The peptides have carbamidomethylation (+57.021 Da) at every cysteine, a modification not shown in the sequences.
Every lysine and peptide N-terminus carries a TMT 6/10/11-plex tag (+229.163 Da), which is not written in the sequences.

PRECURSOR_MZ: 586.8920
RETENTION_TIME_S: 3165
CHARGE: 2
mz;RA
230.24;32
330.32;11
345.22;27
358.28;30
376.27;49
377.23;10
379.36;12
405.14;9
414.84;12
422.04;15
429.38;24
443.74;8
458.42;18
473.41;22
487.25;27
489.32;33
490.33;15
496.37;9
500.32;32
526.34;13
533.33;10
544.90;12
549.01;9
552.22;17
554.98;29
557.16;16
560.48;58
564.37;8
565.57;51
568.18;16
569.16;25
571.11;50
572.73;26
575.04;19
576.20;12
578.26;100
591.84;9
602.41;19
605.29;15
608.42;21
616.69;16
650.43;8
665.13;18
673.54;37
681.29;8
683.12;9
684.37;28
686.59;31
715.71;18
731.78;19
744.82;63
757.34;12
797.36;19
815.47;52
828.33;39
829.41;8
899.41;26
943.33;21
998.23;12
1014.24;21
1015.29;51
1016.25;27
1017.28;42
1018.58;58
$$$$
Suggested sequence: QAAAIIK, 99%
Elemental formula: C48[13C]8H99N11[15N]2O13
Backbone bonds with an ion: 6 of 6
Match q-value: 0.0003
Measured neutral mass: 1171.769 Da
Order not fixed by the main ion series: none
Peak labels:
330.32	a1
358.28	b1
376.27	y1
377.23	y1 isotope
429.38	b2
489.32	y2
500.32	b3
571.11	b4
578.26	parent-H2O^2+
602.41	y3
673.54	y4
684.37	b5
744.82	y5
797.36	b6
815.47	y6

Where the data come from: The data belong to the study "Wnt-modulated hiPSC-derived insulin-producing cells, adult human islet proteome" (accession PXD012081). The sample under study is from Homo sapiens. Protease for the digest: trypsin. Tandem mass spectra were obtained on Orbitrap Fusion by means of CID fragmentation. Fragment masses are of low resolution, good to about 0.5 m/z.